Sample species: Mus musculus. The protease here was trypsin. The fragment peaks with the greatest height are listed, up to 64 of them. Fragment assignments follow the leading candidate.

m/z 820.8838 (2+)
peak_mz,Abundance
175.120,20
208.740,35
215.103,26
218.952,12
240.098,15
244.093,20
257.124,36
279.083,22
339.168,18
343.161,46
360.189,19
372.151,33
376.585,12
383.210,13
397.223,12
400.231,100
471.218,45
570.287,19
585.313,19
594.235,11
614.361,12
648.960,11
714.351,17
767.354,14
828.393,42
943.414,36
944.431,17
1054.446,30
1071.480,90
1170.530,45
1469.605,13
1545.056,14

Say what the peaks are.
y1 175.120
y3 400.231
y5 585.313
y6 714.351
y7 828.393
y8 943.414
y9 1071.480
y10 1170.530
b2 215.103
b3 343.161
b4 471.218
b5 570.287
y3-NH3 383.210
y9-NH3 1054.446
int. DQ 244.093
int. QQ 257.124
int. DQQ 372.151

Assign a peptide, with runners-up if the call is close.
* VDQQVQDNENAPQR (very strong)

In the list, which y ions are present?
y1, y3, y5, y6, y7, y8, y9 and y10.